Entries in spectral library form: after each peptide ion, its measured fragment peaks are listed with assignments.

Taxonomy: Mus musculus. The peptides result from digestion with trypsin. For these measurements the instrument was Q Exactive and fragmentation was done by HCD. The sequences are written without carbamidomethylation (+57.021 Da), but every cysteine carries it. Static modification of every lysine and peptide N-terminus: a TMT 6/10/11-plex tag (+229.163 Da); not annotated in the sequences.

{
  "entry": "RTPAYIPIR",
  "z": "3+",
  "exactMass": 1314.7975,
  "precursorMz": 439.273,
  "Mz": [110.071,112.087,115.087,116.071,120.081,136.075,158.092,169.097,175.119,183.149,193.131,193.639,200.641,208.152,211.144,230.167,244.163,248.180,249.159,270.178,271.175,288.202,307.694,314.210,328.207,332.160,343.253,344.248,368.227,369.247,373.728,376.275,385.255,395.741,409.739,424.597,442.297,444.266,452.283,466.281,470.292,479.281,487.307,491.301,498.339,514.807,579.346,579.845,580.350,588.353,594.354,597.355,610.388,638.381,655.408,661.401,732.438,773.448,790.476,801.444,818.471,829.492,903.558,931.552],
  "rel": [17,12,11,14,7,66,20,6,100,23,8,18,12,11,14,37,6,25,4,10,8,6,7,19,11,6,5,6,19,5,4,15,71,35,46,11,5,5,26,35,30,6,5,5,15,6,7,7,8,9,5,7,5,28,6,19,9,7,8,11,17,16,6,6],
  "label": ["","immonium R-NH3","","","","immonium Y","y1-NH3","PA internal","y1","IP-CO internal","y3 2+","b1 2+","","","IP internal","","b2 2+","","","","y2-NH3","y2","","","b4 2+","PAY internal","","","y3-NH3","","","","y3","","b5 2+","","","","","b6 2+","b2-NH3","","","","y4","b7 2+","","","","","","","","b4-NH3","b4","y5","y6","","a5","b5-NH3","b5","y7","a6","b6"]
}
ID confidence: very high, 99%

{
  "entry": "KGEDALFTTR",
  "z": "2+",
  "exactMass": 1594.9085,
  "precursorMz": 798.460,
  "Mz": [110.071,120.081,138.055,155.125,156.123,157.133,158.092,171.112,173.149,175.119,175.156,176.159,188.159,204.086,230.170,248.180,259.140,272.124,276.166,329.145,376.275,377.214,442.229,444.762,477.323,480.281,522.825,536.823,544.293,564.354,587.426,596.360,610.357,651.874,660.879,665.401,693.410,694.416,708.402,736.439,766.441,768.443,776.444,789.451,789.948,823.472,888.517,938.496,959.556,1009.492,1030.803,1033.987,1066.553,1072.638,1137.594,1219.709,1366.753,1420.765,1421.768,1423.772,1437.786,1438.789,1440.797,1441.795],
  "rel": [10,11,24,8,10,9,11,9,12,63,9,11,9,9,100,29,12,27,11,83,33,8,13,36,15,25,12,38,8,20,14,10,24,13,10,25,16,18,93,17,33,8,20,13,17,14,56,20,11,15,9,8,10,13,14,10,13,12,15,13,21,54,40,43],
  "label": ["","immonium F","","","","","y1-NH3","","","y1","","","","","cleaved tag","","y2-NH3","","y2","","","y3","","","","b5 2+","","b6 2+","","","b1","","b7 2+","b8-H2O 2+","b8 2+","","","","y6","","","","","parent-H2O 2+","parent-NH3 2+","","b4","","b5","y9","","","","b6","","b7","","","","","","","",""]
}
ID confidence: very high, 99%

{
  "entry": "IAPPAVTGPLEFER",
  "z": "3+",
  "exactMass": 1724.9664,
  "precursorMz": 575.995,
  "Mz": [101.071,102.055,110.071,112.087,115.087,116.071,120.081,136.075,155.081,158.092,159.091,169.097,173.149,175.119,183.113,183.149,201.123,211.144,213.087,230.170,248.180,249.123,256.129,256.175,266.150,268.165,269.124,277.118,287.134,304.161,304.701,315.259,337.224,340.186,343.254,361.197,365.217,376.275,386.295,395.707,413.287,414.291,434.203,445.260,451.229,457.296,472.290,504.333,511.343,558.345,580.271,651.439,668.867,679.433,693.355,750.504,778.501,784.394,785.401,790.407,847.429,904.451,948.476,1047.542],
  "rel": [3,5,16,4,4,4,21,7,10,6,8,3,3,39,5,14,4,7,3,33,37,3,4,28,4,3,3,4,3,3,10,9,3,7,24,11,3,15,4,9,5,100,3,3,16,13,3,3,13,3,19,17,4,60,16,3,6,4,4,24,22,3,24,3],
  "label": ["","immonium E","","immonium R-NH3","","","immonium F","","GP internal","y1-NH3","","AP internal","","y1","VT-H2O internal","PL-CO internal","VT internal","PL internal","","cleaved tag","","EF-CO internal","TGP internal","","APP internal","PAV internal","","EF internal","y2-NH3","y2","","a1","","PLE internal","b1","","PPAV internal","","a2","y6 2+","","b2","y3-NH3","","y3","","","","b3","","y4","a5","","b5","y5","a6","b6","","","y6","y7","","y8","y9"]
}
ID confidence: very high, 99%

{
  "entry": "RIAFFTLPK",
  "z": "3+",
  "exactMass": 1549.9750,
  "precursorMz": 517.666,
  "Mz": [110.071,120.081,136.075,159.091,173.149,175.119,187.144,188.159,193.639,230.170,236.183,237.167,248.180,249.689,271.702,272.171,285.699,315.202,316.201,318.212,319.209,343.253,344.249,345.236,359.232,360.118,361.197,369.244,376.275,386.273,418.770,432.767,447.312,456.338,461.275,463.307,469.294,473.328,474.286,482.329,483.291,503.823,525.835,526.337,539.834,553.365,555.405,570.390,576.390,586.411,687.459,689.465,700.433,712.424,717.460,836.533,847.501,864.529,921.547,930.539,937.579,947.565,965.577,1050.665],
  "rel": [38,66,15,5,3,8,6,3,4,43,4,23,40,3,4,2,6,4,5,4,5,2,4,17,7,3,7,3,48,4,20,11,3,4,10,6,19,100,15,5,10,3,3,3,3,15,5,3,3,5,4,5,13,3,7,5,5,4,6,2,9,6,6,7],
  "label": ["","immonium F","","","","","","","b1 2+","cleaved tag","","y2 2+","","","","","b3 2+","","","","","","","","b4 2+","","","","y1","b1","","b5 2+","","","","","","y2","b6-H2O 2+","b2-NH3","b6 2+","","","","b7 2+","b3-NH3","","b3","","y3","y4","a4","b4-NH3","","b4","a5","b5-NH3","b5","","","a6","b6-H2O","b6",""]
}
ID confidence: very high, 99%

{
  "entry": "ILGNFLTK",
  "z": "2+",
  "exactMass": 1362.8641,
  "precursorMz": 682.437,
  "Mz": [101.071,110.071,120.081,136.075,141.102,155.081,169.097,173.149,175.118,175.156,176.159,186.152,188.159,217.097,229.166,230.170,248.180,284.123,285.155,315.258,317.201,342.269,343.253,365.238,376.275,393.233,399.149,428.342,433.297,452.270,456.337,464.269,477.322,480.264,513.359,534.828,562.354,563.336,564.338,566.311,590.406,594.307,598.856,599.406,627.401,669.042,673.924,677.422,713.379,737.474,741.375,746.474,774.469,848.507,851.516,887.553,908.538,988.599,1021.622,1134.707,1205.744,1206.742,1208.752,1209.749],
  "rel": [6,14,34,9,3,2,2,5,3,3,5,5,7,2,2,100,59,2,2,24,7,2,31,3,27,2,2,3,7,2,12,3,15,7,6,2,3,2,3,3,8,15,2,3,11,2,3,2,3,6,3,6,10,2,3,7,13,3,13,4,5,12,5,7],
  "label": ["","","immonium F","","","","","","","","","","","","","cleaved tag","","","LGN internal","a1","","","b1","","y1","","","a2","","","b2","","y2","","b3","","","","","","y3","","","a4","b4","","parent-NH3 2+","","","y4","","a5","b5","","y5","b6","y6","b7","y7","","","","",""]
}
ID confidence: very high, 99%